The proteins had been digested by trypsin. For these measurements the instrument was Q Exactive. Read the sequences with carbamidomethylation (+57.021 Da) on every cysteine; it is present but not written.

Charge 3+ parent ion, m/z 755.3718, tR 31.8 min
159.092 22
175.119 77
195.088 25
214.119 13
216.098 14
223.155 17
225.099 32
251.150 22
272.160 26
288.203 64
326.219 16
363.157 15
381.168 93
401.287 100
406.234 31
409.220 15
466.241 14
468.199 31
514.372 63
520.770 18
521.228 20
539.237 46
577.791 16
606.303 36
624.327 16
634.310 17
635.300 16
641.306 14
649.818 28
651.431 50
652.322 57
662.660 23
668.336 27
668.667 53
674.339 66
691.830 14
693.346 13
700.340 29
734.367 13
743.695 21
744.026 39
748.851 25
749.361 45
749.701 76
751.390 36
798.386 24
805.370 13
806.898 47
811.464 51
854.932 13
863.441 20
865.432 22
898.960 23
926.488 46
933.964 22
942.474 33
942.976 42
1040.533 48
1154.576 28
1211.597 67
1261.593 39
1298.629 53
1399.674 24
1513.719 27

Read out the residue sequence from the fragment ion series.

The precursor at m/z 755.3718 with charge 3+ has a neutral mass of 2263.094 Da.

y ladder, read from the C-terminal end, beginning with water plus a proton (19.018):
y1 175.119: +156.101 = R
y2 288.203: +113.084 = L/I
y3 401.287: +113.084 = L/I
y4 514.372: +113.085 = L/I
y5 651.431: +137.059 = H
y6 811.464: +160.033 = C(+57.02)
y7 926.488: +115.024 = D
y8 1040.533: +114.045 = N
y9 1154.576: +114.043 = N
y10 1211.597: +57.021 = G
y11 1298.629: +87.032 = S
y12 1399.674: +101.045 = T
y13 1513.719: +114.045 = N
From the end of the y ladder to the whole peptide (MH+): 750.38 = a gap of unknown composition

b-ion series, N-terminus onward, starting at 1.007 (a proton):
b(n) 381.168: +380.161 = a gap of unknown composition
b(n) 468.199: +87.031 = S
b(n) 539.237: +71.038 = A
b(n) 652.322: +113.085 = L/I
b(n) 751.390: +99.068 = V
b(n) 865.432: +114.042 = N

Combined: {380.161}SALVNTSGNNDCHLLLR. These steps give only the mass of each gap. Mass does not tell L from I, so L stands for either.

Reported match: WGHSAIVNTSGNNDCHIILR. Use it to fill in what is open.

- WGH: calculated 380.160, observed 380.161
Calculated mass 2263.092 Da; observed 2263.094 Da.

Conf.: 98%
Fragment matches:
401.287 y3
381.168 b3
175.119 y1
749.701 precursor-NH3+++
1211.597 y10
674.339 y18+++
288.203 y2
514.372 y4
652.322 b6
1298.629 y11
811.464 y6
651.431 y5
1040.533 y8
806.898 y14++
926.488 y7
539.237 b5
749.361 precursor-H2O+++
942.976 y17++ isotope
751.390 b7
606.303 y10++
942.474 y17++
225.099 int. HS
468.199 b4
406.234 y6++
700.340 y12++
649.818 y11++
1154.576 y9
1513.719 y13
272.160 int. SAI
195.088 int. GH
748.851 y13-NH3++
1399.674 y12
798.386 y14-NH3++
898.960 y16++
159.092 immonium W
933.964 y17-NH3++
251.150 int. HI
865.432 b8
863.441 y15++
521.228 b5-H2O
520.770 y8++
223.155 int. HI-CO
634.310 b6-H2O
624.327 a6
326.219 y5++
577.791 y9++
363.157 b3-H2O
409.220 int. HSAI
216.098 int. NT
641.306 y11-NH3++
691.830 y12-NH3++
693.346 y19+++
854.932 y15-NH3++
214.119 int. VN